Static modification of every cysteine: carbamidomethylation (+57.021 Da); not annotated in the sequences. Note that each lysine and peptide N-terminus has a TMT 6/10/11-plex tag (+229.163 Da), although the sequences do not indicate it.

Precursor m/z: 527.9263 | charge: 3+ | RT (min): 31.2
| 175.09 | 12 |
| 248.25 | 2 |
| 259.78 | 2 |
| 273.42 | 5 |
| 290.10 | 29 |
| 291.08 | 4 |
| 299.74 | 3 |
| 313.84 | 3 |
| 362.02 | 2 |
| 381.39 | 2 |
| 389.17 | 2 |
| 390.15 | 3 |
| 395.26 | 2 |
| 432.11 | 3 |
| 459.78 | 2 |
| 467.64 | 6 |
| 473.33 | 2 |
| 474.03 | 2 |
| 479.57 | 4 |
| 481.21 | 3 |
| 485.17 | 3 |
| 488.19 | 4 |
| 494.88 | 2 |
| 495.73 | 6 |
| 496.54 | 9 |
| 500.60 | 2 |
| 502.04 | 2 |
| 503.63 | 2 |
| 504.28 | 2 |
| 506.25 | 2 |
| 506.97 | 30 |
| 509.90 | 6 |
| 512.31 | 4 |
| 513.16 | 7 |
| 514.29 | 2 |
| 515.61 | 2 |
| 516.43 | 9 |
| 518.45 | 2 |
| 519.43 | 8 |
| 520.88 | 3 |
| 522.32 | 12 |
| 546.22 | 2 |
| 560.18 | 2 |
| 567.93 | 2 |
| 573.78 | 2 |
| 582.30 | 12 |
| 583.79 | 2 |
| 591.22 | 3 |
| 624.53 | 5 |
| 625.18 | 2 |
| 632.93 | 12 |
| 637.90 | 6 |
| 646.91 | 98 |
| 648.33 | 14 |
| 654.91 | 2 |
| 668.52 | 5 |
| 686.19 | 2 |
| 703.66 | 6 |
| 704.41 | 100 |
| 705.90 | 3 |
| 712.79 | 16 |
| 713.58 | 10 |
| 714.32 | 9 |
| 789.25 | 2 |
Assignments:
175.09 y1
290.10 y2
390.15 b1
496.54 b6^2
546.22 b2
582.30 b8^2
591.22 y5
646.91 b9^2
648.33 y6
704.41 b10^2
First choice: CRPYQGATEDR (prob. 0.99)
Chemical formula: C62[13C]4H105N20[15N]O22S | Intensity explained: 53% | Bonds covered: 7 of 10 | Order taken from the database: P3-Q5, A7-T8

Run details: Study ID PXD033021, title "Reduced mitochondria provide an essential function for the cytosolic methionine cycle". Material from Paratrimastix pyriformis was analysed. Sample details: material: cells; tmt channels: differential centrifugation subcellular fractions (LOPIT). The enzyme used for digestion was trypsin. The measurements used Orbitrap Fusion as the mass spectrometer and CID for fragmentation. Expect fragment mass errors of up to 0.5 m/z.